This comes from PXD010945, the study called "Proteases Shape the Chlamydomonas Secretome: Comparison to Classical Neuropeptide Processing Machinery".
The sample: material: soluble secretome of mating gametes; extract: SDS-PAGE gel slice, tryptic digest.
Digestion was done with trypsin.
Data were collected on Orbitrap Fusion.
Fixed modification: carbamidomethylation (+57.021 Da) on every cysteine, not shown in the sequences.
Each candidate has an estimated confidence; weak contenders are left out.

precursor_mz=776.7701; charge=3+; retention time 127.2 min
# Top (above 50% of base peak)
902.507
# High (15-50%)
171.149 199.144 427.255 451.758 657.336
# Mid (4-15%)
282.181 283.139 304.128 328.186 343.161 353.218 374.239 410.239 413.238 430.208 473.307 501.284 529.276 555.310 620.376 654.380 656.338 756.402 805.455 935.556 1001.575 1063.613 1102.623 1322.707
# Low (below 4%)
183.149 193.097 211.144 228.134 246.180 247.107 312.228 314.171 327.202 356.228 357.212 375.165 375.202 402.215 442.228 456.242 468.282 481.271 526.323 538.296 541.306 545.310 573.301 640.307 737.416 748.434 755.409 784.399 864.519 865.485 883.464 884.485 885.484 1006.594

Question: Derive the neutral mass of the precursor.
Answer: In daltons, 2327.288, from (m/z − 1.00728) × 3.

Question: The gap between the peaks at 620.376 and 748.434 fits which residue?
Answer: Gap 128.058: glutamine (Q), residue mass 128.059.

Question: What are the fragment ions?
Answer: 171.149 is a_2 | 183.149 is internal PL-CO | 199.144 is b_2 | 211.144 is internal PL | 228.134 is internal VQ | 246.180 is y_2 | 282.181 is internal APL | 283.139 is internal PGQ | 312.228 is b_3 | 327.202 is internal VQV | 328.186 is internal VID | 343.161 is internal DVGA | 353.218 is internal APLA | 356.228 is y_3-H2O | 357.212 is y_3-NH3 | 374.239 is y_3 | 375.202 is internal QFV | 410.239 is internal PLAAG | 427.255 is b_4 | 430.208 is internal PGQF | 451.758 is y_8 2+ | 473.307 is y_4 | 526.323 is b_5 | 529.276 is internal PGQFV | 573.301 is internal PLAAGY | 620.376 is y_5 | 654.380 is b_7 | 657.336 is internal PGQFVQ | 748.434 is y_6 | 805.455 is y_7 | 864.519 is b_9 | 885.484 is y_8-NH3 | 902.507 is y_8 | 935.556 is b_10 | 1001.575 is y_9 | 1006.594 is b_11 | 1063.613 is b_12 | 1102.623 is y_10 | 1322.707 is y_12

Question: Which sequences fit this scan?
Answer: VVIDVGAPLAAGYTVPGQFVQVK
Est. probability: 99%